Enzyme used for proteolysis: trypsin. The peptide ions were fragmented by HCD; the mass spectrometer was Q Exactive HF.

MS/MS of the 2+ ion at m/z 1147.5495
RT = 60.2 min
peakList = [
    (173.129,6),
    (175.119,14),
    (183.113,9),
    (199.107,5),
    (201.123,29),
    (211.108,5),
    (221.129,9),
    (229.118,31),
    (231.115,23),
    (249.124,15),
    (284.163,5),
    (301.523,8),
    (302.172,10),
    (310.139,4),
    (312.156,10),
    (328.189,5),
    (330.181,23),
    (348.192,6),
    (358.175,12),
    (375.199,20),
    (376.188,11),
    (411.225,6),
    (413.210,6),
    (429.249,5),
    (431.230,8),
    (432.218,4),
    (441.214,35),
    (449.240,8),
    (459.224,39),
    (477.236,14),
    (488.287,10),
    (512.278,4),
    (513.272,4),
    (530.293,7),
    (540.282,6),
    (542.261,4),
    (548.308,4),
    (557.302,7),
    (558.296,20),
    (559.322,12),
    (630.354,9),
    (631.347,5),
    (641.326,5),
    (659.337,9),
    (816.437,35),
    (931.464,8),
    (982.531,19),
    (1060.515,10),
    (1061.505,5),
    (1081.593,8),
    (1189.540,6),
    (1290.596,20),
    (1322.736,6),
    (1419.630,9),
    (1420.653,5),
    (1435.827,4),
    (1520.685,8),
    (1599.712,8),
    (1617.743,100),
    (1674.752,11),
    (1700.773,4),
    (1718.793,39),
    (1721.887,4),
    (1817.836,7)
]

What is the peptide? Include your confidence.
EVFTVTPTETEEDWAAIAER
Confidence: 99%

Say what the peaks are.
1617.743 y14, 1718.793 y15, 459.224 b4-H2O, 816.437 y7, 229.118 b2, 201.123 a2, 231.115 int FT-H2O, 375.199 y3, 1290.596 y11, 558.296 b5-H2O, 249.124 int FT, 175.119 y1, 477.236 b4, 358.175 b3-H2O, 559.322 y5, 376.188 b3, 1060.515 y9, 302.172 int TVT, 488.287 y4, 659.337 b6-H2O, 630.354 y6, 221.129 int FT-CO, 1419.630 y12, 449.240 a4, 1599.712 y14-H2O, 1520.685 y13, 931.464 y8, 1817.836 y16, 1189.540 y10, 348.192 a3, 284.163 int TVT-H2O, 211.108 b2-H2O, 199.107 int TP, 1700.773 y15-H2O

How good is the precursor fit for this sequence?
With a calculated m/z of 1147.5448, the error comes to +4.1 ppm.